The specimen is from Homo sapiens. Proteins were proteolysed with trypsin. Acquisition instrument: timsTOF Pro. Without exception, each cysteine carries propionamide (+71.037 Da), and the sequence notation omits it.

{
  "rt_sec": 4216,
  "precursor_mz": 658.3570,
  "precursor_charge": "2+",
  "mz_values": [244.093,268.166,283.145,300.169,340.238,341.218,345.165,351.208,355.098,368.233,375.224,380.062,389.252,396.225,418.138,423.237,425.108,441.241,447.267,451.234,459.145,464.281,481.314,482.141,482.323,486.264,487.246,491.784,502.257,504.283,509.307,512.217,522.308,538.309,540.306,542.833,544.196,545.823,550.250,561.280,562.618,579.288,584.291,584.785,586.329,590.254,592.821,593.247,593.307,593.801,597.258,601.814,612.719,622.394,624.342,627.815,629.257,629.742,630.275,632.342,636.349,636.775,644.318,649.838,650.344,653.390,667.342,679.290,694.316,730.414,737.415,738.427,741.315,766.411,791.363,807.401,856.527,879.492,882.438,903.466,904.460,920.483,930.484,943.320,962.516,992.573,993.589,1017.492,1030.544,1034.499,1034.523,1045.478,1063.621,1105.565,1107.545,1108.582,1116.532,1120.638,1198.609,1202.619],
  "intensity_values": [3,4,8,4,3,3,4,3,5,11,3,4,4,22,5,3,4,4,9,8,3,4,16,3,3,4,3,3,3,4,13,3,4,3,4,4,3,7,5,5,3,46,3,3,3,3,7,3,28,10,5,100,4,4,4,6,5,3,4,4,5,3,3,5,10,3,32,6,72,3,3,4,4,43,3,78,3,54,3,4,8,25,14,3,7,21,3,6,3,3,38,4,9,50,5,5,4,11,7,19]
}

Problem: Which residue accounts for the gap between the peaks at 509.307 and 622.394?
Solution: Gap: 113.087 | Match: leucine or isoleucine (L/I) | Residue mass: 113.084

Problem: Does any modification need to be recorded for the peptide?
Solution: Modifications to report: none.

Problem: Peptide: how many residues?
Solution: 11 residues in total.

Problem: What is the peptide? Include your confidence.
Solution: IPANLLDQFER - near certain

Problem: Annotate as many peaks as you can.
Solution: 451.234 y3, 579.288 y4, 694.316 y5, 807.401 y6, 920.483 y7, 1034.523 y8, 1105.565 y9, 1202.619 y10, 601.814 y10++, 396.225 b4, 509.307 b5, 622.394 b6, 737.415 b7, 561.280 y4-H2O, 903.466 y7-NH3, 1017.492 y8-NH3, 481.314 a5, 649.838 precursor-NH3++, 244.093 int. DQ, 341.218 int. NLL

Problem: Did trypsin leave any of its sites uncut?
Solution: Missed cleavages: none.

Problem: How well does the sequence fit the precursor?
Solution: m/z (calc) = 658.3539; error = +4.7 ppm.

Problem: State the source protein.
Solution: Disks large-associated protein 1 (DLGAP1, O14490), residues 99 to 109.